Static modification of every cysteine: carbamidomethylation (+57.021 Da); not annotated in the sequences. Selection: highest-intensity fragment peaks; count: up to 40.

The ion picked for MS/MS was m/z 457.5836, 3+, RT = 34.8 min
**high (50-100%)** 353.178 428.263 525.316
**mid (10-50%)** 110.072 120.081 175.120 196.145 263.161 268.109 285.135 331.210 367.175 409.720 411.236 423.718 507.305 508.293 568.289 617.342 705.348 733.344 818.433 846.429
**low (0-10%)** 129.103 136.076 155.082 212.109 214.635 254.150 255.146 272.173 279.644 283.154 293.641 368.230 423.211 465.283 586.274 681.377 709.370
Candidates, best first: {"HERYFLPPGVR": "99%"}
PTMs: none
Elemental formula: C64H95N19O15
Calculated mass: 1369.7255 Da
Precursor error: +2.5 ppm
Intensity explained: 71%
Bond coverage: 8 of 10
Measured neutral mass: 1369.729 Da
Order not fixed by the main ion series: E2-R3, G9-V10
Ions assigned:
  175.120 y1
  331.210 y3
  428.263 y4
  214.635 y4(2+)
  525.316 y5
  263.161 y5(2+)
  617.342 y10(2+)
  423.211 b3
  212.109 b3(2+)
  586.274 b4
  293.641 b4(2+)
  733.344 b5
  367.175 b5(2+)
  846.429 b6
  423.718 b6(2+)
  411.236 y4-17
  508.293 y5-17
  705.348 a5
  818.433 a6
  155.082 int. PG
  254.150 int. PGV
  110.072 H immonium
  120.081 F immonium
  136.076 Y immonium

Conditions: The sample was taken from Homo sapiens. Cleavage enzyme: trypsin. The spectra were recorded with HCD fragmentation.